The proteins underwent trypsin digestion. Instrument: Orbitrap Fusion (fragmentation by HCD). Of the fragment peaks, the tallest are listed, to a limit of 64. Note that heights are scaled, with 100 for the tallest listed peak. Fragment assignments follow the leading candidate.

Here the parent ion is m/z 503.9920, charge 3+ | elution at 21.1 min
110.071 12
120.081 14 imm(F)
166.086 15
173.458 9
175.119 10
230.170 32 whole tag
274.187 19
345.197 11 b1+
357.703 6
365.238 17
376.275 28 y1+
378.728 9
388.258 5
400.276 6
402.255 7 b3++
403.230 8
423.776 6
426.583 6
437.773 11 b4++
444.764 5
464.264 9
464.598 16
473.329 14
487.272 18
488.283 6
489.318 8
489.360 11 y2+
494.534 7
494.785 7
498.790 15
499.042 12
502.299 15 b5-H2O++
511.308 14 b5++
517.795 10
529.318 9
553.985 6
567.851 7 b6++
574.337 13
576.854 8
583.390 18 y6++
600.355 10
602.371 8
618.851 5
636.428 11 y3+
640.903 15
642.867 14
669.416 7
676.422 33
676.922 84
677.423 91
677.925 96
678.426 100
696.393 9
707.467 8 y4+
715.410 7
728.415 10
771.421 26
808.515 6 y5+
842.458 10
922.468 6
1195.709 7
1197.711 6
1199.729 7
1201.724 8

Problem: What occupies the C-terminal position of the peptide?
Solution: Lysine, i.e. K.

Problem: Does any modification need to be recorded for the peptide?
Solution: Yes, the peptide carries a TMT 6/10/11-plex tag on the N-terminus, a TMT 6/10/11-plex tag on K2 and a TMT 6/10/11-plex tag on K7.

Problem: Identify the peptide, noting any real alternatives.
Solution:
* [+229.1629]-DK[+229.1629]TAFLK[+229.1629] | 0.99

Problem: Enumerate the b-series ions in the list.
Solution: b1, b3, b4, b5 and b6.

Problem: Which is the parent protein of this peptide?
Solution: Tektin-3 (TEKT3, Q9BXF9), residues 388 to 394.